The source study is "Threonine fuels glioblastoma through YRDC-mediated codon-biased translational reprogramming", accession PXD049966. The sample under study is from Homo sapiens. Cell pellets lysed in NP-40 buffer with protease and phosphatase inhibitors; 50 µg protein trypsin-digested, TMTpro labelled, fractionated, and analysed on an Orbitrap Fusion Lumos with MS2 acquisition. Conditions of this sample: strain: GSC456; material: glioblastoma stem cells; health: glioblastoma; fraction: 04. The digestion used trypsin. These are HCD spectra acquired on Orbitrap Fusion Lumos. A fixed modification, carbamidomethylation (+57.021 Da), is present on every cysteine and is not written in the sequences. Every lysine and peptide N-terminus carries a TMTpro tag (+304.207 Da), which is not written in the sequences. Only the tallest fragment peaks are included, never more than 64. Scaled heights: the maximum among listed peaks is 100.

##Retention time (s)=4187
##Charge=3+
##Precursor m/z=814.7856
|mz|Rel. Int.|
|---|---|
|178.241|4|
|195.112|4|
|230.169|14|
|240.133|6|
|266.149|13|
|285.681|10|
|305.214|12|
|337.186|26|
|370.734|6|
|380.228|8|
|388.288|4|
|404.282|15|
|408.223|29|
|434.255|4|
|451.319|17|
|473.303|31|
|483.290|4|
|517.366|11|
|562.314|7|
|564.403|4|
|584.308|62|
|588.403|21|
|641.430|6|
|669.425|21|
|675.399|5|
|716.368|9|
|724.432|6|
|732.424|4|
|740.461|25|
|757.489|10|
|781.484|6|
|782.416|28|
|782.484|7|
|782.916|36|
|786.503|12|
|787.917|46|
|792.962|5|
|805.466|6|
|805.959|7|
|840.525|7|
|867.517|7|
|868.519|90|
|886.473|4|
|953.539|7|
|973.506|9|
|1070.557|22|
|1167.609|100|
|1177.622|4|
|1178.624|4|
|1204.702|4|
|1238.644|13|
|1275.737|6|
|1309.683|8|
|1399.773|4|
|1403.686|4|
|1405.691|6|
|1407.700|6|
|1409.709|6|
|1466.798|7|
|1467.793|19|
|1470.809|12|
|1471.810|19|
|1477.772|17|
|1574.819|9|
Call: PAPVAQPPAAAPPSAVGSSAAAPR
Probability: 99%
Monoisotopic mass: 2441.3351 Da; Precursor mass error: -0.1 ppm; Matched intensity: 61%; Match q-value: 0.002; Measured neutral mass: 2441.335 Da
Identified fragments: 716.37: y8 | 408.22: y9²⁺ | 886.47: y10 | 973.51: y11 | 1070.56: y12 | 1167.61: y13 | 584.31: y13²⁺ | 1238.64: y14 | 1309.68: y15 | 1477.77: y17 | 1574.82: y18 | 787.92: y18²⁺ | 473.30: b2 | 669.43: b4 | 740.46: b5 | 868.52: b6 | 1204.70: b10 | 1275.74: b11 | 641.43: a4 | 840.53: a6 | 195.11: internal PP | 240.13: internal PAA | 266.15: internal PPA | 337.19: internal PPAA | 305.21: intact tag